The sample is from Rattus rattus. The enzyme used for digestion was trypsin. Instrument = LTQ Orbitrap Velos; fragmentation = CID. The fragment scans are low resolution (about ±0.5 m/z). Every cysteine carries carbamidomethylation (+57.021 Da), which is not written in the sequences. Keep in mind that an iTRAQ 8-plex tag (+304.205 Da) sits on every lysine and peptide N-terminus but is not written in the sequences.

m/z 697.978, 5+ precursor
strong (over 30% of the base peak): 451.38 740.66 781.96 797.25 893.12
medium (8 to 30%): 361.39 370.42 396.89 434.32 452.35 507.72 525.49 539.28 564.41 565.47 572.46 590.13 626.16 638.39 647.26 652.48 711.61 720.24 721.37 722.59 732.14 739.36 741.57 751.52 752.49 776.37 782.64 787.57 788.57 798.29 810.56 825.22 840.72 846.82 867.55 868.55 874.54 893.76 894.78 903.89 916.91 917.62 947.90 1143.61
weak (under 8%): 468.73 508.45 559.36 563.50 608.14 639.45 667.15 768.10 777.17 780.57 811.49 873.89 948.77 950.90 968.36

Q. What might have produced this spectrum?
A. SM[Oxidation]VTAGFEPVVIENVLEGDELRTDLK 0.99

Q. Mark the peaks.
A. 797.25 y11++; 451.38 y1; 740.66 y10++; 893.12 y21+++; 781.96 y18+++; 564.41 y2; 867.55 b6; 638.39 b3; 434.32 y1-NH3 or b6++; 739.36 b4; 868.55 b6 isotope; 1143.61 b8; 590.13 y7++; 810.56 b5; 525.49 y6++; 539.28 b2; 452.35 y1 isotope; 565.47 y2 isotope; 968.36 y14++; 780.57 y4; 873.89 y20+++; 639.45 b3 isotope; 811.49 b5 isotope

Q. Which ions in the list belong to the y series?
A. y1, y2, y4, y6, y7, y10, y11, y14, y18, y20 and y21.

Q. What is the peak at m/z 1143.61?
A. Ion: b8. m/z: 1143.61. Corresponds to the first 8 residues (SMVTAGFE), charge 1+.

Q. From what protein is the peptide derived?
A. O-phosphoseryl-tRNA(Sec) selenium transferase (Sepsecs, A6IJH3, Rattus norvegicus), residues 178 to 203.